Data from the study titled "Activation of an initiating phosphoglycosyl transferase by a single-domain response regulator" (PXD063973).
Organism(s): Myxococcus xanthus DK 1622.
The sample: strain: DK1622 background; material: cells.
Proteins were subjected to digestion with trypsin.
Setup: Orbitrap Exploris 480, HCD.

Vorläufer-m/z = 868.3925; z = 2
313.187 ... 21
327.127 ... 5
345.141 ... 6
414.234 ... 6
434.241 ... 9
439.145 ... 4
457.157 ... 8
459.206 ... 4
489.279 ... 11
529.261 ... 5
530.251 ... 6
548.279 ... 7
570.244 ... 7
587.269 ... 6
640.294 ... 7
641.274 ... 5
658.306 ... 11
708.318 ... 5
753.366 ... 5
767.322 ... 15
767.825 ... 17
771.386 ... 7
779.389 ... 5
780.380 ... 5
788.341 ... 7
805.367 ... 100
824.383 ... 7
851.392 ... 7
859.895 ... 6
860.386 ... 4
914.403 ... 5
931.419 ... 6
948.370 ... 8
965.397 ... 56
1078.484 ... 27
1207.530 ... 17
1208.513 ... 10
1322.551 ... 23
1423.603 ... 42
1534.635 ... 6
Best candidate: ALQTDELC[Carbamidomethyl]PC[Carbamidomethyl]NWTK [0.99]
Error: -0.1 ppm | Source protein: Alkyl hydroperoxide reductase C (ahpC, Q1DC07) | Position in protein: 158-171 | Protein's organism: Myxococcus xanthus | Measured neutral mass: 1734.770 Da | Termini: one end was not made by the enzyme | Residues whose order the peaks leave open: A1-Q3, W12-K14
Fragment assignments: b3+ at 313.187, int. QTD-H2O at 327.127, int. QTD at 345.141, b4+ at 414.234, y3+ at 434.241, int. TDEL at 459.206, b5+ at 529.261, y4+ at 548.279, b6-H2O+ at 640.294, b6-NH3+ at 641.274, b6+ at 658.306, y5+ at 708.318, y12-H2O++ at 767.322, y12-NH3++ at 767.825, b7+ at 771.386, y6-NH3+ at 788.341, y6+ at 805.367, b8-NH3+ at 914.403, b8+ at 931.419, y7-NH3+ at 948.370, y7+ at 965.397, y8+ at 1078.484, y9+ at 1207.530, y10+ at 1322.551, y11+ at 1423.603, y12-NH3+ at 1534.635